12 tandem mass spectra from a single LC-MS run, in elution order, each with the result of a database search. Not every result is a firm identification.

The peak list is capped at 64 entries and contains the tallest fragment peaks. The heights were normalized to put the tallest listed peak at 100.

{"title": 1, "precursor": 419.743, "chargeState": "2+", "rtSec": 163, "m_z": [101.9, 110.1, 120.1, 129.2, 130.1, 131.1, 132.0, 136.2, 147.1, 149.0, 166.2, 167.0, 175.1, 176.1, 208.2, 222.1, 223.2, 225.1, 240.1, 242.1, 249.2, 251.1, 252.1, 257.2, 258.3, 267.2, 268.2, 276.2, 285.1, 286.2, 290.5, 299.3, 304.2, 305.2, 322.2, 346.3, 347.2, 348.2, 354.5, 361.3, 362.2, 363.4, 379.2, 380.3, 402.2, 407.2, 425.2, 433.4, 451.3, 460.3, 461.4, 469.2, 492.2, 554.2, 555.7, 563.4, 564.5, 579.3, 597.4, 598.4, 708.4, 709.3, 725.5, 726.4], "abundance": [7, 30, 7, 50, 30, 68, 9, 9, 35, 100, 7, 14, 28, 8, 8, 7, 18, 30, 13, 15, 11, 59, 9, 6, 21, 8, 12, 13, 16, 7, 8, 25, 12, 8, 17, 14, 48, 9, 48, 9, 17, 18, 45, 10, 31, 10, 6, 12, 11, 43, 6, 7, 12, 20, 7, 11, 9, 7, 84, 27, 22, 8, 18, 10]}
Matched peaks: 147.1 (y1+ +K) | 276.2 (y2+ +E) | 347.2 (y3+ +A) | 460.3 (y4+ +L) | 597.4 (y5+ +H) | 299.3 (y5++) | 725.5 (y6+ +Q) | 363.4 (y6++) | 242.1 (b2+ +LQ) | 379.2 (b3+ +H) | 492.2 (b4+ +L) | 563.4 (b5+ +A) | 129.2 (y1-H2O+) | 579.3 (y5-H2O+) | 708.4 (y6-NH3+) | 225.1 (b2-NH3+) | 362.2 (b3-NH3+) | 110.1 (imm(H)) | 380.3 (b3+ isotope) | 461.4 (y4+ isotope) | 598.4 (y5+ isotope) | 709.3 (y6-NH3+ isotope) | 726.4 (y6+ isotope)
Proposed peptides:
1. LQHLAEK 0.90
Modifications: none
Neutral mass: 837.471 Da
Order not shown by the fragments: none

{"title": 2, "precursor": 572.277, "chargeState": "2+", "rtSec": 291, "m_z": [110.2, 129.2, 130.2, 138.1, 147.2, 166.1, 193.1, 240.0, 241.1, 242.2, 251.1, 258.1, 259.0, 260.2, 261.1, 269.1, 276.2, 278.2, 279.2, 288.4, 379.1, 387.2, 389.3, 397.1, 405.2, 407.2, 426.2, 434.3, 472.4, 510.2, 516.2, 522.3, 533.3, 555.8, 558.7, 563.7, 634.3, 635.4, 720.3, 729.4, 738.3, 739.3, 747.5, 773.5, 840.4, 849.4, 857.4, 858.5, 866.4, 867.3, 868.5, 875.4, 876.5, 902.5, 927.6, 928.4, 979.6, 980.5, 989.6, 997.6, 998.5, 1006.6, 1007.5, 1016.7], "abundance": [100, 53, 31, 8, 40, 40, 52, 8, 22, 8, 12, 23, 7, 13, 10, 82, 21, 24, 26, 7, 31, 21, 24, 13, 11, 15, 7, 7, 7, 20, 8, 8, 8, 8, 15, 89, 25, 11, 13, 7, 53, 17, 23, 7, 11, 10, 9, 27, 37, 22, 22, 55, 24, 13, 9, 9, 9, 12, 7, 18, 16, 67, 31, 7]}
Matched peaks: 147.2 (y1+ +K) | 276.2 (y2+ +E) | 405.2 (y3+ +E) | 533.3 (y4+ +Q) | 634.3 (y5+ +T) | 747.5 (y6+ +I) | 875.4 (y7+ +Q) | 1006.6 (y8+ +M) | 269.1 (b2+ +HM) | 397.1 (b3+ +Q) | 510.2 (b4+ +I) | 997.6 (b8+) | 129.2 (y1-H2O+) | 516.2 (y4-NH3+) | 729.4 (y6-H2O+) | 857.4 (y7-H2O+) | 858.5 (y7-NH3+) | 989.6 (y8-NH3+) | 251.1 (b2-H2O+) | 379.1 (b3-H2O+) | 980.5 (b8-NH3+) | 241.1 (a2+) | 840.4 (a7+) | 563.7 (prec-H2O++) | 635.4 (y5+ isotope) | 876.5 (y7+ isotope) | 1007.5 (y8+ isotope)
Proposed peptides:
1. HMQITQEEK 0.99
Modifications: none
Neutral mass: 1142.539 Da
Order not shown by the fragments: none

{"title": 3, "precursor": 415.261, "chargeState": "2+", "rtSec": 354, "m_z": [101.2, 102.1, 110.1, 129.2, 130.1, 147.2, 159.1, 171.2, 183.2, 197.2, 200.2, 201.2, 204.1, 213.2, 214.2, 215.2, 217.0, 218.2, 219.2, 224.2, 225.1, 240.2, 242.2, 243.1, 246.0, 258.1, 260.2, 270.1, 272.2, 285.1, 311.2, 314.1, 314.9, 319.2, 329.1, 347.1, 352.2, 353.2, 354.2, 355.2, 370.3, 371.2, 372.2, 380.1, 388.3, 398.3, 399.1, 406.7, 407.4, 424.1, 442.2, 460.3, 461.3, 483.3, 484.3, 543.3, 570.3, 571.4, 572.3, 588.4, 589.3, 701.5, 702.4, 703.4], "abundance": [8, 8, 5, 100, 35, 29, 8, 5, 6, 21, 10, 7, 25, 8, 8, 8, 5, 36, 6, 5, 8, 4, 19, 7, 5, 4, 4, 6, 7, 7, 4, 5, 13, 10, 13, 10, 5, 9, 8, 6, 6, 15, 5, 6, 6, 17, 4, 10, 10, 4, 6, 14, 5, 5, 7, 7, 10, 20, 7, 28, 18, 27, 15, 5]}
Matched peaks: 147.2 (y1+ +K) | 260.2 (y2+ +L) | 460.3 (y4+ +AE) | 588.4 (y5+ +Q) | 701.5 (y6+ +L) | 242.2 (b2+ +KL) | 370.3 (b3+ +Q) | 570.3 (b5+ +AE) | 129.2 (y1-H2O+) | 371.2 (y3-H2O+) | 442.2 (y4-H2O+) | 571.4 (y5-NH3+) | 224.2 (b2-H2O+) | 225.1 (b2-NH3+) | 352.2 (b3-H2O+) | 353.2 (b3-NH3+) | 101.2 (a1+) | 214.2 (a2+) | 461.3 (y4+ isotope) | 572.3 (y5-NH3+ isotope) | 702.4 (y6+ isotope)
Proposed peptides:
1. KLQAELK 0.65
2. QLELKAK 0.15
3. something unlisted 0.20
Another sequence also explains some of the peaks.
Neutral mass: 828.507 Da

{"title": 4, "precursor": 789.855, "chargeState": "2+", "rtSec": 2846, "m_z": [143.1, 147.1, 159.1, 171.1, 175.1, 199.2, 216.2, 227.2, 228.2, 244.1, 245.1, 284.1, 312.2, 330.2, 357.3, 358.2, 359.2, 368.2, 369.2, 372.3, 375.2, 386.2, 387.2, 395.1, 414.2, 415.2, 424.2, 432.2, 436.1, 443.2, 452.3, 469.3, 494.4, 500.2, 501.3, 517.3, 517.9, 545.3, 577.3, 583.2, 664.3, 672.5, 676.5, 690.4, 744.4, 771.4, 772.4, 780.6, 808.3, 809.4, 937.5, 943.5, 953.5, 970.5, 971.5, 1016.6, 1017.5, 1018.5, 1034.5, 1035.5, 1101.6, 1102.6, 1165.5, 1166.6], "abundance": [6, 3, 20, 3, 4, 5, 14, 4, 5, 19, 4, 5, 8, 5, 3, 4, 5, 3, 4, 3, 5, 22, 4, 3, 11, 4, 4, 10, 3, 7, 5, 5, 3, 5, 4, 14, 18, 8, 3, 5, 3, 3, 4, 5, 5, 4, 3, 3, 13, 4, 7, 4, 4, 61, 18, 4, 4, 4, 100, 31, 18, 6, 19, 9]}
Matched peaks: 175.1 (y1+ +R) | 436.1 (y3+ +M[+15.9949]N) | 664.3 (y5+ +VE) | 808.3 (y7+ +GS) | 937.5 (y8+ +E) | 469.3 (y8++) | 1034.5 (y9+ +P) | 517.9 (y9++) | 1165.5 (y10+ +M) | 583.2 (y10++) | 676.5 (y11++ +W) | 171.1 (b2+ +GI) | 228.2 (b3+ +G) | 414.2 (b4+ +W) | 545.3 (b5+ +M) | 771.4 (b7+ +PE) | 1016.6 (y9-H2O+) | 143.1 (a2+) | 386.2 (a4+) | 517.3 (a5+) | 159.1 (imm(W)) | 415.2 (b4+ isotope) | 809.4 (y7+ isotope) | 1035.5 (y9+ isotope) | 1166.6 (y10+ isotope)
Proposed peptides:
1. GIGWMPEGSVEM[+15.9949]NR 0.99
Modifications: oxidation on M12
Neutral mass: 1577.695 Da
Order not shown by the fragments: G1-I2, G8-S9, V10-E11, M12-N13

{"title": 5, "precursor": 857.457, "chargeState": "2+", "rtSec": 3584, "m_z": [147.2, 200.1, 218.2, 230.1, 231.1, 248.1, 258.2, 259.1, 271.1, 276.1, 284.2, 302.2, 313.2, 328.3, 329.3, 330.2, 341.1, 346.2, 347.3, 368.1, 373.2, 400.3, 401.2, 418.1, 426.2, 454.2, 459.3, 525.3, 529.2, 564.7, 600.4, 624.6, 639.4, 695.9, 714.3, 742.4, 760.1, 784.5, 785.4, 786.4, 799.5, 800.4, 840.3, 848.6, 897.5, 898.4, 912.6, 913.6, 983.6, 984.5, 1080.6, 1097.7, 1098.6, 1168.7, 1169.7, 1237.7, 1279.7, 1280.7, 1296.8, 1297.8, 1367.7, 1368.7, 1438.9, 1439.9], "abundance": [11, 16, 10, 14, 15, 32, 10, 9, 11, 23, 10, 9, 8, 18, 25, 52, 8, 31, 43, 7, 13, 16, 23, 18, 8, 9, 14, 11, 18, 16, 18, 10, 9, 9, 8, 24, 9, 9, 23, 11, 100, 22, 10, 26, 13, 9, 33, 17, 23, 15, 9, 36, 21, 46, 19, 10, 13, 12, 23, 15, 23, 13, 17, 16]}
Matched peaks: 147.2 (y1+ +K) | 218.2 (y2+ +A) | 346.2 (y3+ +Q) | 459.3 (y4+ +I) | 742.4 (y6+ +PW) | 799.5 (y7+ +G) | 912.6 (y8+ +I) | 983.6 (y9+ +A) | 1097.7 (y10+ +N) | 1168.7 (y11+ +A) | 1296.8 (y12+ +Q) | 1367.7 (y13+ +A) | 1438.9 (y14+ +A) | 276.1 (b2+ +QF) | 347.3 (b3+ +A) | 200.1 (y2-H2O+) | 328.3 (y3-H2O+) | 1080.6 (y10-NH3+) | 1279.7 (y12-NH3+) | 258.2 (b2-H2O+) | 330.2 (b3-NH3+) | 401.2 (b4-NH3+) | 529.2 (b5-NH3+) | 600.4 (b6-NH3+) | 785.4 (b8-NH3+) | 897.5 (b9-H2O+) | 1237.7 (b12-H2O+) | 248.1 (a2+) | 329.3 (b3-H2O+ or y3-NH3+) | 848.6 (prec-H2O++) | 786.4 (b8-NH3+ isotope) | 800.4 (y7+ isotope) | 913.6 (y8+ isotope) | 984.5 (y9+ isotope) | 1098.6 (y10+ isotope) | 1169.7 (y11+ isotope) | 1280.7 (y12-NH3+ isotope) | 1297.8 (y12+ isotope) | 1439.9 (y14+ isotope)
Proposed peptides:
1. QFAAQANAIGPWIQAK 0.99
Modifications: none
Neutral mass: 1712.899 Da
Order not shown by the fragments: Q1-F2, P11-W12

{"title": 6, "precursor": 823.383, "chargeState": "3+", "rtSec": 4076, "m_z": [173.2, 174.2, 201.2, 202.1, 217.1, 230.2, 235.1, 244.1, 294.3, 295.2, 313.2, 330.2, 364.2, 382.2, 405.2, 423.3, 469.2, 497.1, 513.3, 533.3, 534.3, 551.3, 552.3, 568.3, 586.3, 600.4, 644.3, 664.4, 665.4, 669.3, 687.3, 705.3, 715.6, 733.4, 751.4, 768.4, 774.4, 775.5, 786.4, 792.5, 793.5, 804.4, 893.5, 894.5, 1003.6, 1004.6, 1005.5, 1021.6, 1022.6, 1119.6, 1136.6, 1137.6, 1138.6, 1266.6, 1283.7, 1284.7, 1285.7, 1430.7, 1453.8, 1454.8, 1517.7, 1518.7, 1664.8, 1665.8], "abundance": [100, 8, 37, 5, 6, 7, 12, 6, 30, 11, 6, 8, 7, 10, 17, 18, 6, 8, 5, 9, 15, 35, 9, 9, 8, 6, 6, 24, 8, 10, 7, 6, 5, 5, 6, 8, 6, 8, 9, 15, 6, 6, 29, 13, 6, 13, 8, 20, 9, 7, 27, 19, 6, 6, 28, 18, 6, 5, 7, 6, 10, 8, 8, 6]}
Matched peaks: 294.3 (y2+ +FK) | 423.3 (y3+ +E) | 551.3 (y4+ +Q) | 664.4 (y5+ +I) | 792.5 (y6+ +Q) | 893.5 (y7+ +T) | 1021.6 (y8+ +Q) | 1136.6 (y9+ +D) | 1283.7 (y10+ +F) | 1430.7 (y11+ +M[+15.9949]) | 1517.7 (y12+ +S) | 1664.8 (y13+ +F) | 201.2 (b2+ +TV) | 330.2 (b3+ +E) | 705.3 (b8+) | 804.4 (b9+ +V) | 405.2 (y3-H2O+) | 533.3 (y4-H2O+) | 534.3 (y4-NH3+) | 774.4 (y6-H2O+) | 775.5 (y6-NH3+) | 1003.6 (y8-H2O+) | 1119.6 (y9-NH3+) | 1266.6 (y10-NH3+) | 513.3 (b6-H2O+) | 600.4 (b7-H2O+) | 687.3 (b8-H2O+) | 786.4 (b9-H2O+) | 173.2 (a2+) | 552.3 (y4+ isotope) | 665.4 (y5+ isotope) | 793.5 (y6+ isotope) | 894.5 (y7+ isotope) | 1022.6 (y8+ isotope) | 1137.6 (y9+ isotope) | 1284.7 (y10+ isotope) | 1518.7 (y12+ isotope) | 1665.8 (y13+ isotope)
Proposed peptides:
1. TVEGGSSSVFSM[+15.9949]FDQTQIQEFK 0.99
Modifications: oxidation on M12
Neutral mass: 2467.127 Da
Order not shown by the fragments: T1-V2, G4-S8, F21-K22

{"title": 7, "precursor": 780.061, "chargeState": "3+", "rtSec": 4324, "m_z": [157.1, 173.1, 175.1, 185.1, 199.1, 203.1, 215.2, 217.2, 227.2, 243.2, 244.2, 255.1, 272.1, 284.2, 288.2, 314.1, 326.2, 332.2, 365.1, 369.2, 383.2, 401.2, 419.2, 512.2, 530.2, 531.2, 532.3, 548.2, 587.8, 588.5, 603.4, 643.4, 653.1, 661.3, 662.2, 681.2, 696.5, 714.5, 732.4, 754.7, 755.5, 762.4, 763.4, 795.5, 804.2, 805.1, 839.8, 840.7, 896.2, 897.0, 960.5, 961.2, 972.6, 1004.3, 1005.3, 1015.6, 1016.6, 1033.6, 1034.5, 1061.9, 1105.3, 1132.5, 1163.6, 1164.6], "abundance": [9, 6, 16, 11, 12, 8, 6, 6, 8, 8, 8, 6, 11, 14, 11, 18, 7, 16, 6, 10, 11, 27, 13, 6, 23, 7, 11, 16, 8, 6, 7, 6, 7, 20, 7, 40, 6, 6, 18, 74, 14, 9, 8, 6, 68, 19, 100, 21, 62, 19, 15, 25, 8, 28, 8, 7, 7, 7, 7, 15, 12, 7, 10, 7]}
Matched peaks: 175.1 (y1+ +R) | 587.8 (y10++) | 681.2 (y12++ +GE) | 754.7 (y13++ +F) | 804.2 (y14++ +V) | 839.8 (y15++ +A) | 896.2 (y16++ +L) | 1004.3 (y18++ +SE) | 1061.9 (y19++ +D) | 1105.3 (y20++ +S) | 217.2 (b2+ +[+42.0106]-SS) | 332.2 (b3+ +D) | 419.2 (b4+ +S) | 548.2 (b5+ +E) | 661.3 (b6+ +L) | 732.4 (b7+ +A) | 157.1 (y1-H2O+) | 1015.6 (y8-NH3+) | 199.1 (b2-H2O+) | 314.1 (b3-H2O+) | 401.2 (b4-H2O+) | 530.2 (b5-H2O+) | 960.5 (y17++ or b9-H2O+) | 531.2 (b5-H2O+ isotope) | 662.2 (b6+ isotope)
Proposed peptides:
1. [+42.0106]-SSDSELAVFGEAAPFLRKSER 0.99
Modifications: acetylation on the N-terminus
Neutral mass: 2337.161 Da
Order not shown by the fragments: G10-E11, A12-E20

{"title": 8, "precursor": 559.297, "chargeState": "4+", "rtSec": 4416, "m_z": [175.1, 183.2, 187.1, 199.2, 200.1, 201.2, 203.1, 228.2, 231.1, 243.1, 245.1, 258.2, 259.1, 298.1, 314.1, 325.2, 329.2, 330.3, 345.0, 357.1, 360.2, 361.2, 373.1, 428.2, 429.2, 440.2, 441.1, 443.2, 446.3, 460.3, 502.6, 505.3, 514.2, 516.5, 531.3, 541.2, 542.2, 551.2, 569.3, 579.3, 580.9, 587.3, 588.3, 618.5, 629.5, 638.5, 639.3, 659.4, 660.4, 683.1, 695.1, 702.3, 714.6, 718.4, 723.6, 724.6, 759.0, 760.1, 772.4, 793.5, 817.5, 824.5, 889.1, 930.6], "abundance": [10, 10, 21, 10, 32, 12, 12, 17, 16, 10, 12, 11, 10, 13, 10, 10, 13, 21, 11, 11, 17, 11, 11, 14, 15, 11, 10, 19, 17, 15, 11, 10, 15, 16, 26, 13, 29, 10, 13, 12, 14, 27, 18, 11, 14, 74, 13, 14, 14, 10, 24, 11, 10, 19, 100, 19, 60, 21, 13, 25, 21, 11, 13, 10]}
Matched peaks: 505.3 (y4+) | 618.5 (y5+ +L) | 817.5 (y7+ +AK) | 930.6 (y8+ +I) | 580.9 (y10++ +ET) | 638.5 (y11++ +D) | 695.1 (y12++ +L) | 723.6 (y13++ +G) | 759.0 (y14++ +A) | 824.5 (y15++ +M) | 889.1 (y16++ +E) | 228.2 (b2+ +NL) | 329.2 (b3+ +T) | 587.3 (b5+ +EE) | 718.4 (b6+ +M) | 258.2 (y2-H2O+) | 440.2 (b4-H2O+) | 569.3 (b5-H2O+) | 200.1 (a2+)
Proposed peptides:
1. NLTEEMAGLDETIAKLTKEK 0.99
Modifications: none
Neutral mass: 2233.159 Da
Order not shown by the fragments: N1-L2, E11-T12, A14-K15, T17-K20

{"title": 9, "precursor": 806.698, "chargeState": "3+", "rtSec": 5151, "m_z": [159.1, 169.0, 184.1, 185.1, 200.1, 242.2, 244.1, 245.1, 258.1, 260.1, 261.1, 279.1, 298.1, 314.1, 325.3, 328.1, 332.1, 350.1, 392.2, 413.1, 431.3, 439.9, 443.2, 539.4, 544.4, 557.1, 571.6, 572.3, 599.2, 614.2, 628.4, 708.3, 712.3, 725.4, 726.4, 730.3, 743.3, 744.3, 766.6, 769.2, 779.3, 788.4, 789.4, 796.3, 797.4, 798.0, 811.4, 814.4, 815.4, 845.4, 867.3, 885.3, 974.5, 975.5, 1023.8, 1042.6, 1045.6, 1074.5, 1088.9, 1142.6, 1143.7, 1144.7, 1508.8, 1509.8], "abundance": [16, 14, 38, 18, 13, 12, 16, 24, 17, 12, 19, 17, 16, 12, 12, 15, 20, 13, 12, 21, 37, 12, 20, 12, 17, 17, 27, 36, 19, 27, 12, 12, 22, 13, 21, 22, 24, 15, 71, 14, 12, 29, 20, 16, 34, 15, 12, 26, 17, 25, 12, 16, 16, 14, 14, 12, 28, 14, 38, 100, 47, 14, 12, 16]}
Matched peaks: 261.1 (y2+ +NK) | 332.1 (y3+ +A) | 431.3 (y4+ +V) | 544.4 (y5+ +I) | 730.3 (y6+ +W) | 845.4 (y7+ +D) | 974.5 (y8+ +E) | 1045.6 (y9+ +A) | 1142.6 (y10+ +P) | 628.4 (y11++ +L) | 314.1 (b3+ +[-17.0265]-QSD) | 443.2 (b4+ +E) | 557.1 (b5+ +N) | 614.2 (b6+ +G) | 743.3 (b7+ +E) | 814.4 (b8+ +A) | 885.3 (b9+ +A) | 244.1 (y2-NH3+) | 796.3 (b8-H2O+) | 797.4 (b8-NH3+) | 867.3 (b9-H2O+) | 159.1 (imm(W)) | 815.4 (b8+ isotope) | 1143.7 (y10+ isotope)
Proposed peptides:
1. [-17.0265]-QSDENGEAAYDLPAEDWIVANK 0.99
Modifications: cyclisation to pyroglutamate on the N-terminus
Neutral mass: 2417.072 Da
Order not shown by the fragments: Q1-D3, Y10-D11, N21-K22

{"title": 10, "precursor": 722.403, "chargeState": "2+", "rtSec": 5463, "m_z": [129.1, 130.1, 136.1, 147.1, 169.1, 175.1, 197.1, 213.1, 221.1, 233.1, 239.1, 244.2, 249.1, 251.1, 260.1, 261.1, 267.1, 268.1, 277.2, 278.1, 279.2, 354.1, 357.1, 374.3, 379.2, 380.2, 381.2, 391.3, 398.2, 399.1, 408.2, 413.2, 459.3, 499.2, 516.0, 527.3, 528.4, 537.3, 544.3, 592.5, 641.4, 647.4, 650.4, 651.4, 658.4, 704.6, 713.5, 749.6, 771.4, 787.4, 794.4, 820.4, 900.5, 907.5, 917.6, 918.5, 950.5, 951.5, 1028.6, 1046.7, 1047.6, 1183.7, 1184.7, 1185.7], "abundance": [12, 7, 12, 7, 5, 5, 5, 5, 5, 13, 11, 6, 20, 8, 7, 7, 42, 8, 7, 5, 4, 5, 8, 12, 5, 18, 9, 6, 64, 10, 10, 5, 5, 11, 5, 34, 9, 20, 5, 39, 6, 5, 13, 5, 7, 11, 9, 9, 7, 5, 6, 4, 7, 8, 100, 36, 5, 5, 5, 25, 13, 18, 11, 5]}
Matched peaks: no assignments
Proposed peptides: not identified
Neutral mass: 1442.791 Da

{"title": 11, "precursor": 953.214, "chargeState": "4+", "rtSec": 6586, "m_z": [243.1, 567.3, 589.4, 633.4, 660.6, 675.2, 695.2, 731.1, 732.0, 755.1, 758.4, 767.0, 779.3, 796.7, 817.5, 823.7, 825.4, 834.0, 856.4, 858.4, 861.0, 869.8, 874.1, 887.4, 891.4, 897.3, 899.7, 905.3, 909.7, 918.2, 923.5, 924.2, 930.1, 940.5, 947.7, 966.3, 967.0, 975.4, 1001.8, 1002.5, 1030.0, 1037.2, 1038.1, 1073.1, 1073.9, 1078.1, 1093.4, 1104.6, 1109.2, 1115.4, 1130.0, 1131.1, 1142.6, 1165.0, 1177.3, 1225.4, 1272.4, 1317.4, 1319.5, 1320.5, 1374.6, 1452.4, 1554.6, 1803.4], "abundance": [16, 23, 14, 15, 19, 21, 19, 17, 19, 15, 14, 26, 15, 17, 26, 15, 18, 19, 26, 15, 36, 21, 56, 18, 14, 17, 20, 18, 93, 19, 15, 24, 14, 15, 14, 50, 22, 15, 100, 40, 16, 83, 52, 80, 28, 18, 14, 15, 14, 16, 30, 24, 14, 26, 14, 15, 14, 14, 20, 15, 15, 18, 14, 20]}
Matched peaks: 767.0 (y13++) | 817.5 (y14++ +T) | 874.1 (y15++ +L) | 909.7 (y16++ +A) | 966.3 (y17++ +L) | 1001.8 (y18++ +A) | 1037.2 (y19++ +A) | 1165.0 (y22++ +ALA) | 975.4 (b8+) | 567.3 (b10++ +SA) | 1319.5 (b12+ +AD) | 660.6 (b12++) | 834.0 (b15++ +YAL) | 905.3 (b17++ +AA) | 1115.4 (b10-H2O+) | 869.8 (y24+++ or b16++) | 940.5 (b18++ or y7-H2O+) | 1320.5 (b12+ isotope)
Proposed peptides:
1. SSEEEHEFSAADYALAAALALTASSELSWEAQLRR 0.90
Modifications: none
Neutral mass: 3808.827 Da
Order not shown by the fragments: S1-F8, S9-A10, A11-D12, A14-L15, A23-R35

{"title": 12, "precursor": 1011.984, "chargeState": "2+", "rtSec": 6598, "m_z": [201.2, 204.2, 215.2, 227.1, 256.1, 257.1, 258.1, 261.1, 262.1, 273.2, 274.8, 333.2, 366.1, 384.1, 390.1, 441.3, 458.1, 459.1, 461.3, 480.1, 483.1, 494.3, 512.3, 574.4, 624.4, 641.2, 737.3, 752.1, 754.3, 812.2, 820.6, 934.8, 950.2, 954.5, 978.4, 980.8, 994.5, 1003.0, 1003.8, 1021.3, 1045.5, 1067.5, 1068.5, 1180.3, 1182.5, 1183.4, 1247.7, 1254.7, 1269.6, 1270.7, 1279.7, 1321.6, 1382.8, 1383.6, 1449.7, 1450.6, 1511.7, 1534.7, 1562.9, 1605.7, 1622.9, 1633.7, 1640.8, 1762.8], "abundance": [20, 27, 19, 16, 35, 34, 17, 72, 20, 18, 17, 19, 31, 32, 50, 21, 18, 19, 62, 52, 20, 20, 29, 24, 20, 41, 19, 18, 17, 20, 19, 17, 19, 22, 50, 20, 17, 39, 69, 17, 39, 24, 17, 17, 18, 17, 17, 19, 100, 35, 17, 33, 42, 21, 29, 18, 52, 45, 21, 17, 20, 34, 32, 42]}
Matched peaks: no assignments
Proposed peptides: no confident match
Neutral mass: 2021.953 Da

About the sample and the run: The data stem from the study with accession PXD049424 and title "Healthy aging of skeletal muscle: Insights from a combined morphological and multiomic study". Species: Homo sapiens. Enzymatic digestion was performed using trypsin. Instrument and fragmentation method: Orbitrap Fusion Lumos, HCD. Low-resolution MS/MS; allow 0.5 m/z on fragment masses.